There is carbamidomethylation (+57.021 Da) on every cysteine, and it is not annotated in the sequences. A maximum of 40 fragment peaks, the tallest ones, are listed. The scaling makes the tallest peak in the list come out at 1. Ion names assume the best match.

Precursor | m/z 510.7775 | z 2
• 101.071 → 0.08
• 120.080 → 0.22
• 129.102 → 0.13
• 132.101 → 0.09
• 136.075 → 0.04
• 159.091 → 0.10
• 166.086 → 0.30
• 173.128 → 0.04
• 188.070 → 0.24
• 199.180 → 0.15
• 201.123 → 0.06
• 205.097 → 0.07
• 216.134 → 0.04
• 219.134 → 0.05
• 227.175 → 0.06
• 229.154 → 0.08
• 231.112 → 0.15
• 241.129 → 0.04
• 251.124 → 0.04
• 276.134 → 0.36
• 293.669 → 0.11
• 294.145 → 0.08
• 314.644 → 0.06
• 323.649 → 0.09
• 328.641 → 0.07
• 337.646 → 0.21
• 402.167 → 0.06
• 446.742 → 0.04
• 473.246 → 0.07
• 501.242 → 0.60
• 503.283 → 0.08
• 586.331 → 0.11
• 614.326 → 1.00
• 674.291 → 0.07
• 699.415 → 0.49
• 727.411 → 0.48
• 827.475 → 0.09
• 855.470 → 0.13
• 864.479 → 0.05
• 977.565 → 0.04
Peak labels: y1 +F = 166.086, y2 +Q = 294.145, b4 = 501.242, b4++ = 251.124, b5 +L = 614.326, b6 +I = 727.411, b7 +Q = 855.470, y2-H2O = 276.134, y4-NH3 = 503.283, b2-NH3 = 241.129, a4 = 473.246, a5 = 586.331, a6 = 699.415, a7 = 827.475, int LI-CO = 199.180, int LI = 227.175, Imm-Q = 101.071, Imm-F = 120.080
Sequences that fit:
1. TRNELIQF (99%)
Formula: C45H73N13O14
Calculated mass: 1019.5400 Da
Matched intensity: 70%
Taxon: Caenorhabditis elegans
Neutral mass: 1019.540 Da
Cleavage: one end was not made by the enzyme

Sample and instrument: Sampled organism(s): Caenorhabditis elegans. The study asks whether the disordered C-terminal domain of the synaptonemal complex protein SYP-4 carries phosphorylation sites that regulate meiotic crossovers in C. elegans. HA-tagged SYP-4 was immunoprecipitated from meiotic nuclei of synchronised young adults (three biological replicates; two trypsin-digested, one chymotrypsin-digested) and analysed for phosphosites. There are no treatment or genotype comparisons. Experimental condition: strain: syp-4::ha(ie29); gfp::cosa-1(meIs8); genotype: HA-tagged SYP-4, GFP-tagged COSA-1; material: meiotic nuclei from germline; time: young adult (48 hours after L1); medium: peptone-enriched nematode growth medium with E. coli OP50; treatment: bait: anti-HA antibody (SYP-4::HA); extract: anti-HA immunoprecipitation, in-gel digestion. The proteins had been digested by chymotrypsin.